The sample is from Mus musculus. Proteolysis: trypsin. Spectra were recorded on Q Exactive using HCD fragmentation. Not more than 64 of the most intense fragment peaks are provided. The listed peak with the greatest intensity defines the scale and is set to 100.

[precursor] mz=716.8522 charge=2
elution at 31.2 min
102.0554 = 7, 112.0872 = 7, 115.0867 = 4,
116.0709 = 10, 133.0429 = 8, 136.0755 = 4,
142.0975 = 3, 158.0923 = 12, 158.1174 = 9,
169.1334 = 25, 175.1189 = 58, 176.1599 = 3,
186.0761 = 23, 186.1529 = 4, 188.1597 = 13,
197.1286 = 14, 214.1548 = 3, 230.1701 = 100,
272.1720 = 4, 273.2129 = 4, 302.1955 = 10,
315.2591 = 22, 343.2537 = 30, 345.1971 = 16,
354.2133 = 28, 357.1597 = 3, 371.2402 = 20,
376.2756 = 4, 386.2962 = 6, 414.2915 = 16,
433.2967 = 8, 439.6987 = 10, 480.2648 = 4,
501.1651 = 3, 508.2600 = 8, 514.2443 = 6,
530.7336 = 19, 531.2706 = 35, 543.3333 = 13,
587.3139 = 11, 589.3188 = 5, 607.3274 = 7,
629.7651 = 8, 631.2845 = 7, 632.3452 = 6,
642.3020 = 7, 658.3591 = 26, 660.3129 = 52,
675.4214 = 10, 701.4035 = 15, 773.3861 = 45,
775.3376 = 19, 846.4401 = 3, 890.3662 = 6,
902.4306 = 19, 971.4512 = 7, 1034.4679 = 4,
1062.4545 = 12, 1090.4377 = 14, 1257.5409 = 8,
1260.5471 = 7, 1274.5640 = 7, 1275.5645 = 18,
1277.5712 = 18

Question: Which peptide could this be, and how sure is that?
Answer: (+229.16)-LAEDDEC(+57.02)PVR
Confidence: firm, 99%

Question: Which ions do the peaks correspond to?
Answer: {"175.1189": "y1", "371.2402": "y3", "531.2706": "y4", "660.3129": "y5", "775.3376": "y6", "890.3662": "y7", "1090.4377": "y9", "343.2537": "b1", "414.2915": "b2", "543.3333": "b3", "658.3591": "b4", "773.3861": "b5", "902.4306": "b6", "1062.4545": "b7", "158.0923": "y1-NH3", "354.2133": "y3-NH3", "514.2443": "y4-NH3", "642.3020": "y5-H2O", "315.2591": "a1", "386.2962": "a2", "1034.4679": "a7", "169.1334": "internal PV-CO", "197.1286": "internal PV", "357.1597": "internal C(+57.02)PV", "102.0554": "immonium E", "112.0872": "immonium R-NH3", "133.0429": "immonium C(cam)", "230.1701": "whole tag"}

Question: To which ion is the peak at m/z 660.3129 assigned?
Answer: The peak at m/z 660.3129 is assigned to y5, which represents the last 5 residues (ECPVR), charge 1+.

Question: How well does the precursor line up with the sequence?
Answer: Calc. m/z 716.8506, error +2.2 ppm.

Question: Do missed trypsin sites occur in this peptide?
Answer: No missed cleavages.